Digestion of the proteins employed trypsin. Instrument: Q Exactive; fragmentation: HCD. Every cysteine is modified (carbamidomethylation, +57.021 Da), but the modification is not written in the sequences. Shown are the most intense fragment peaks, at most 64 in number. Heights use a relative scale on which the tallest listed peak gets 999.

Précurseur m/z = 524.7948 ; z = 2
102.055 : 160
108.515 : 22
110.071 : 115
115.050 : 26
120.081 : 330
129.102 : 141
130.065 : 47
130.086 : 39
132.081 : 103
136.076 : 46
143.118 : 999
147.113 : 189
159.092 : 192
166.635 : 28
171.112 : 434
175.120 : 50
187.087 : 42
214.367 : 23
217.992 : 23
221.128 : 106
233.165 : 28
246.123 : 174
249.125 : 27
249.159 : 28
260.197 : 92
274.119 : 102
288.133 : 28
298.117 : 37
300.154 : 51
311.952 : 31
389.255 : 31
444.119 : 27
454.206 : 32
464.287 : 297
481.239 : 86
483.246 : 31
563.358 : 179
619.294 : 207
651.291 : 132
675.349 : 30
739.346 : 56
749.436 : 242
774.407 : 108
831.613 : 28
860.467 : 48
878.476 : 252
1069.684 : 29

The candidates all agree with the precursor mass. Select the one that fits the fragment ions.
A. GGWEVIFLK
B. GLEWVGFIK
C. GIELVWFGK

Option: B; peptide: GLEWVGFIK. Match counts for b and y ions: 3 for A, 8 for B and 5 for C.

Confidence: confident, 99%
Labelled peaks: 147.113: y1+, 260.197: y2+, 464.287: y4+, 563.358: y5+, 749.436: y6+, 878.476: y7+, 171.112: b2+, 300.154: b3+, 129.102: y1-H2O+, 130.086: y1-NH3+, 389.255: y3-H2O+, 860.467: y7-H2O+, 143.118: a2+, 102.055: Imm-E, 120.081: Imm-F, 159.092: Imm-W